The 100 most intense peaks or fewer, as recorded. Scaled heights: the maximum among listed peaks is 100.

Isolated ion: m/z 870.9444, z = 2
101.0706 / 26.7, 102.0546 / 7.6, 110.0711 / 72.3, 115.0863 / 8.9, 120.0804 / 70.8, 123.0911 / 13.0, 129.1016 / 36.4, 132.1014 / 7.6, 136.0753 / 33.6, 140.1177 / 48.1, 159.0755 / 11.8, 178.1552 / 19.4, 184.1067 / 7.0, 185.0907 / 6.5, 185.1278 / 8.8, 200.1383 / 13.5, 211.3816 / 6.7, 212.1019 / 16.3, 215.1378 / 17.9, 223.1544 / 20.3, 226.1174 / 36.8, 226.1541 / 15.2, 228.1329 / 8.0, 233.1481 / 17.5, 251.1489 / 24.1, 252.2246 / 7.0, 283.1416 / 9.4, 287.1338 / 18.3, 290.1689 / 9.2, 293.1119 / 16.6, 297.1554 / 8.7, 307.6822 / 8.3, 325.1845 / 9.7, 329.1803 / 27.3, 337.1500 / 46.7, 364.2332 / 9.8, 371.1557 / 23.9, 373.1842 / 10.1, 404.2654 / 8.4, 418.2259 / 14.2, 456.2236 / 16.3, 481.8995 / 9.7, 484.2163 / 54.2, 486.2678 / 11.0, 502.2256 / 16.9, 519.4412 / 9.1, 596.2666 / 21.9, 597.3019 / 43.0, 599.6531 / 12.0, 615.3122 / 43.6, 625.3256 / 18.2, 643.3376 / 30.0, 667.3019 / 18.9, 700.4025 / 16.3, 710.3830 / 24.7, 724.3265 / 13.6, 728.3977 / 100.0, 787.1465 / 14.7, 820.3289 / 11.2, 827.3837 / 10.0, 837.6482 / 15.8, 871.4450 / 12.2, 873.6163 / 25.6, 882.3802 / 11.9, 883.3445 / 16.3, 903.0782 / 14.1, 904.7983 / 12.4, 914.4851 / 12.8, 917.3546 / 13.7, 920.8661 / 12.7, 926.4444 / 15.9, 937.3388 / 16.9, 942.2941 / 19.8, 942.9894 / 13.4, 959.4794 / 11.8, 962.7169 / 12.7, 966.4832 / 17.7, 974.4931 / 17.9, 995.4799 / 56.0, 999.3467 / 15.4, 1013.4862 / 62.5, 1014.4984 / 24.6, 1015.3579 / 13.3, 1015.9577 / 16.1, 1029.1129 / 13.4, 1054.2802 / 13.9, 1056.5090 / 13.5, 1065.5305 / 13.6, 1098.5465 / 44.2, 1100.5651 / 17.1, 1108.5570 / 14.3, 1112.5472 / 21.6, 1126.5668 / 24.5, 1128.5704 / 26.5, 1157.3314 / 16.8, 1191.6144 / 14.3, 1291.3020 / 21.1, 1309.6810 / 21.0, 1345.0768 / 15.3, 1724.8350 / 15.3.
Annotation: 101.07 immonium Q, 102.05 a1, 120.08 immonium F, 132.10 y1, 215.14 y2-H2O, 233.15 y2, 287.13 int(AGGT), 290.17 y3, 297.16 int(PQA), 329.18 y4-H2O, 337.15 b3-H2O, 371.16 int(PASD), 373.18 int(PQF), 418.23 y5, 484.22 b4-H2O, 486.27 int(PQFL), 502.23 b4, 596.27 int(PASDPQ), 597.30 b5-H2O, 615.31 b5, 625.33 y7-H2O, 643.34 y7, 700.40 a6, 710.38 b6-H2O, 728.40 b6, 827.38 y9-H2O, 966.48 b9-NH3, 995.48 y11-H2O, 1013.49 y11, 1014.50 y11 isotope, 1098.55 b10, 1108.56 y12-H2O, 1126.57 y12
Plausible peptides:
1) EPQFLLPASDPQAGGTL: 99%
Modifications: none | Calculated monoisotopic mass: 1739.8730 Da | Intensity explained: 46% | Cleavages seen: 8 of 16 | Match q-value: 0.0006 | Observed mass: 1739.874 Da

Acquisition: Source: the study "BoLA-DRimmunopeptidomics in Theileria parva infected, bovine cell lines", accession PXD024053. organism=Bos taurus. The spectra come from peptides that were not subjected to protease digestion.